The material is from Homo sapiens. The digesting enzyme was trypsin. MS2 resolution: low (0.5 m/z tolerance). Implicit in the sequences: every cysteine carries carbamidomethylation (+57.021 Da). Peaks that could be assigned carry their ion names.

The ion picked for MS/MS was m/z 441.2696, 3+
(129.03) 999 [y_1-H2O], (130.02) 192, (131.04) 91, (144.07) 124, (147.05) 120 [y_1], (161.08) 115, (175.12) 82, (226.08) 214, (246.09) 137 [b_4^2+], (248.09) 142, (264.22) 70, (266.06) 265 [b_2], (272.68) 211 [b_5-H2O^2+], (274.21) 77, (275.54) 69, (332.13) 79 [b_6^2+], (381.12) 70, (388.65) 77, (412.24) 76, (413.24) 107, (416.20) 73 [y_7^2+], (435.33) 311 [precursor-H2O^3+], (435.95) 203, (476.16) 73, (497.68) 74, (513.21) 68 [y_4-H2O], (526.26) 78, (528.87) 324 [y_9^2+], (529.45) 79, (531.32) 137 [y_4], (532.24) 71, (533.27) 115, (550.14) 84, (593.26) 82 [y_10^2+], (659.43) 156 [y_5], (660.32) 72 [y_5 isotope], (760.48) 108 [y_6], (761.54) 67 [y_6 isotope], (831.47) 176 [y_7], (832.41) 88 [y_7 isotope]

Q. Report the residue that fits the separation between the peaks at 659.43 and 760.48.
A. The spacing comes out at 101.05. That corresponds to threonine (T), residue mass 101.05.

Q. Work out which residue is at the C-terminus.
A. K = lysine.

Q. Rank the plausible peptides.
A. HKPKATKE[+14.0157]QLK 0.85

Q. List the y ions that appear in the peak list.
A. y1, y4, y5, y6, y7, y9 and y10.

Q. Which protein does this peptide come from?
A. Albumin (ALB, P02768), residues 559 to 569.

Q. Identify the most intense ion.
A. m/z 129.03 is due to y_1-H2O, that is, the last residue (K), charge 1+ after loss of water.

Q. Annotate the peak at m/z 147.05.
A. m/z 147.05 corresponds to y_1, i.e. the last residue (K), charge 1+.